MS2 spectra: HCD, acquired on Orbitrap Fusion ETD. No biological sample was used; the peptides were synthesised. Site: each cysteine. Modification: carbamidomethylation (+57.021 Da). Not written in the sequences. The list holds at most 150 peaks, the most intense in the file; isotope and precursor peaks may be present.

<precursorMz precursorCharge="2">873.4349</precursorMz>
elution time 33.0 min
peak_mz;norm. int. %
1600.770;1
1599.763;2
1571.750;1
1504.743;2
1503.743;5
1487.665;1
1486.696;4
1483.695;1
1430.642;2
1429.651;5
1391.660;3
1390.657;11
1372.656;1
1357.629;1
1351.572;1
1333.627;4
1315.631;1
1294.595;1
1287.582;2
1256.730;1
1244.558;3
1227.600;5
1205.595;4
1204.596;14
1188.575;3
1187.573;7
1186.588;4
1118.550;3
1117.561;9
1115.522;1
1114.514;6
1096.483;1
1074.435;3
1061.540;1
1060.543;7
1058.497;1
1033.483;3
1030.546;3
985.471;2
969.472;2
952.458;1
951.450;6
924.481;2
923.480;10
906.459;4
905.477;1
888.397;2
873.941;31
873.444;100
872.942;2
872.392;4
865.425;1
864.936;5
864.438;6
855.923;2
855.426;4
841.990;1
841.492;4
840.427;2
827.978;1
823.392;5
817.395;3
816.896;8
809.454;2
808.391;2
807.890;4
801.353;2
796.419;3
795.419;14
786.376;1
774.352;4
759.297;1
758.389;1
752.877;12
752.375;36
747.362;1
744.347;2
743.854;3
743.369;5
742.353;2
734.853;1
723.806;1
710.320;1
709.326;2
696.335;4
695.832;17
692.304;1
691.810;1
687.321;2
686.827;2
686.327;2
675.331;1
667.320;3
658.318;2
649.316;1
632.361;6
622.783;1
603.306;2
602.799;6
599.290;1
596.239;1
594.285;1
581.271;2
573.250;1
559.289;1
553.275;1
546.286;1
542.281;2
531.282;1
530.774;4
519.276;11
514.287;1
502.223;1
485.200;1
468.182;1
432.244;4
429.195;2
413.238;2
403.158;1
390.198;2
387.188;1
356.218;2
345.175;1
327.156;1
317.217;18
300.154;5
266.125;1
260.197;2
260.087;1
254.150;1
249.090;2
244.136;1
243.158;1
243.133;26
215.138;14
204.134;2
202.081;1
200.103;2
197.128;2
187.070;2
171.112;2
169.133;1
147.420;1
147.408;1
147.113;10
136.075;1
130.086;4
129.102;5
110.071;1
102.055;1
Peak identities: [(102.06, "E immonium"), (110.07, "H immonium"), (129.10, "y1-H2O"), (130.09, "y1-NH3"), (136.08, "Y immonium"), (147.11, "y1"), (171.11, "int. LG"), (187.07, "int. GE"), (215.14, "a2"), (243.13, "b2"), (244.14, "b2 M+1"), (260.09, "int. SDG"), (260.20, "y2"), (266.13, "int. HQ"), (300.15, "int. ELG"), (317.22, "y3"), (356.22, "b3"), (387.19, "int. LGES"), (413.24, "b4"), (429.20, "int. ELGE"), (432.24, "y4"), (514.29, "a5"), (519.28, "y5"), (530.77, "y9^2"), (531.28, "y9^2 M+1"), (542.28, "b5"), (559.29, "y10^2"), (594.29, "y11-NH3^2"), (602.80, "y11^2"), (603.31, "y11^2 M+1"), (632.36, "y6"), (658.32, "y12-H2O^2"), (667.32, "y12^2"), (686.33, "b7"), (687.32, "y13-NH3^2"), (695.83, "y13^2"), (696.34, "y13^2 M+1"), (743.37, "y14-H2O^2"), (752.38, "y14^2"), (752.88, "y14^2 M+1"), (795.42, "y7"), (796.42, "y7 M+1"), (807.89, "y15-H2O^2"), (808.39, "y15-H2O^2 M+1"), (816.90, "y15^2"), (817.40, "y15^2 M+1"), (823.39, "b8"), (864.44, "precursor-H2O^2"), (864.94, "precursor-H2O^2 M+1"), (865.43, "precursor-H2O^2 M+2"), (873.44, "precursor^2"), (873.94, "precursor^2 M+1"), (905.48, "y8-H2O"), (906.46, "y8-NH3"), (923.48, "y8"), (924.48, "y8 M+1"), (951.45, "b9"), (952.46, "b9 M+1"), (1060.54, "y9"), (1061.54, "y9 M+1"), (1114.51, "b10"), (1115.52, "b10 M+1"), (1117.56, "y10"), (1118.55, "y10 M+1"), (1186.59, "y11-H2O"), (1187.57, "y11-NH3"), (1188.58, "y11-NH3 M+1"), (1204.60, "y11"), (1205.60, "y11 M+1"), (1227.60, "b11"), (1315.63, "y12-H2O"), (1333.63, "y12"), (1372.66, "y13-H2O"), (1390.66, "y13"), (1391.66, "y13 M+1"), (1429.65, "b13"), (1430.64, "b13 M+1"), (1503.74, "y14"), (1504.74, "y14 M+1"), (1571.75, "a15"), (1599.76, "b15"), (1600.77, "b15 M+1")]
Best candidate: LELGESGHQYLSDGLK (very likely)
PTMs: none
Chemical formula: C76H120N20O27
Theoretical neutral mass: 1744.8632 Da
Cleavages seen: 15 of 15
Neutral mass: 1744.855 Da
Order not fixed by the main ion series: none
Likely co-fragmented peptide: M[+15.9949]TLQLIKVQEGVGEGK/2 at m/z 873.48, with y2 204.13, b2 249.09, y4 390.20, y6 546.29, y7 675.33, y10 1030.55, y12 1256.73